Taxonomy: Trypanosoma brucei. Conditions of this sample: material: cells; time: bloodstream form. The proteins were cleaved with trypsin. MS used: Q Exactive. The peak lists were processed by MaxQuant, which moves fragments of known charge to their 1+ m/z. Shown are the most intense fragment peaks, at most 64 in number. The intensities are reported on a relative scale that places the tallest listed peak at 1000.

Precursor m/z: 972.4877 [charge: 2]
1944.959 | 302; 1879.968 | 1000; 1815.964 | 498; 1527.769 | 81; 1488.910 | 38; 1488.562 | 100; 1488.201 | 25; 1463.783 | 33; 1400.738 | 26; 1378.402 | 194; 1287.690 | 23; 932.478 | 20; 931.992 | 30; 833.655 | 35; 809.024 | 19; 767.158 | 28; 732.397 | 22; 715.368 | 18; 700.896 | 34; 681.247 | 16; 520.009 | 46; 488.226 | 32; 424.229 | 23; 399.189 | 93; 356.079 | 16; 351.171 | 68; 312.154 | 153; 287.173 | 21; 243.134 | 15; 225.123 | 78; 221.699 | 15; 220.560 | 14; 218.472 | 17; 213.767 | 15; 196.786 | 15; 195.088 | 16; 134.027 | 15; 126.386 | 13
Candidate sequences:
  (ac)-SLSSPVTTM(ox)RPQLHGM(ox)K [highly likely]
Modifications: acetylation on the N-terminus, oxidation on M9 and oxidation on M16
Calculated monoisotopic mass: 1942.9605 Da
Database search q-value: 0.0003
Protein's organism: Trypanosoma brucei
Observed mass: 1942.961 Da
Labelled peaks: [(312.154, "b3-H2O"), (399.189, "b4-H2O"), (1527.769, "y13"), (225.123, "b2-H2O"), (351.171, "y3"), (1463.783, "y13-CH4SO"), (488.226, "y4"), (424.229, "y4-CH4SO"), (287.173, "y3-CH4SO"), (243.134, "b2")]